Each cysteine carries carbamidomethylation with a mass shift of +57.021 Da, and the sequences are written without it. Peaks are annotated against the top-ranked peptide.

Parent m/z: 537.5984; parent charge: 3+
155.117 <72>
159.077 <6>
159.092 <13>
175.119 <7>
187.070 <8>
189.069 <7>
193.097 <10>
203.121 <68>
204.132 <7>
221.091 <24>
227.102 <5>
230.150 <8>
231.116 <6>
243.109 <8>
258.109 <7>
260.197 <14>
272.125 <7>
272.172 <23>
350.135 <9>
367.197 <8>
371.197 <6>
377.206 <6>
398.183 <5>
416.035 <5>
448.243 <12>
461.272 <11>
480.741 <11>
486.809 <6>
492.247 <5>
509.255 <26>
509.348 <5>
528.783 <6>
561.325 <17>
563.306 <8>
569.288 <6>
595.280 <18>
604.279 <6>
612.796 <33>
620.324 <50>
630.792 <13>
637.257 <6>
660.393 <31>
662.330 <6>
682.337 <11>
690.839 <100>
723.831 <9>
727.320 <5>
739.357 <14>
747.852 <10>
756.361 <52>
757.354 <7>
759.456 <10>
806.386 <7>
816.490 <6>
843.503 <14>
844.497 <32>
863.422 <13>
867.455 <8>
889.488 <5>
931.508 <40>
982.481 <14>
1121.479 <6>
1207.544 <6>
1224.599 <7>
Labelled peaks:
260.197  y2 +LK
461.272  y4 +NS
739.357  y6 +YD
867.455  y7 +K
982.481  y8 +D
612.796  y10++ +NQ
662.330  y11++ +V
690.839  y12++ +G
756.361  y13++ +M
231.116  b2 +VM
604.279  y10-NH3++
747.852  y13-NH3++
723.831  b13-H2O++
203.121  a2
Sequence: VMGVNQDKYDNSLK
Certainty: 99%
Formula: C68H111N19O24S
Monoisotopic mass: 1609.7770 Da
Error: -2.3 ppm
Bond coverage: 9 of 13
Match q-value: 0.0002
Residues whose order the peaks leave open: N5-Q6, Y9-D10, N11-S12, L13-K14

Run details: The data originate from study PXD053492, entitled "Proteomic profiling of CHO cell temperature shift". The sample originates from Cricetulus griseus. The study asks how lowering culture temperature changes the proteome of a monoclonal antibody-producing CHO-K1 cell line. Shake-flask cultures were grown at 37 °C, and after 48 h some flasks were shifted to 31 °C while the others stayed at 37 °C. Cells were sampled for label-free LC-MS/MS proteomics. Sample conditions: strain: CHO-K1 (monoclonal antibody producing); material: cells; medium: SFM-II; treatment: 37 °C (no shift). The protein sample was treated with trypsin for digestion. Instrument = Orbitrap Eclipse; fragmentation = HCD.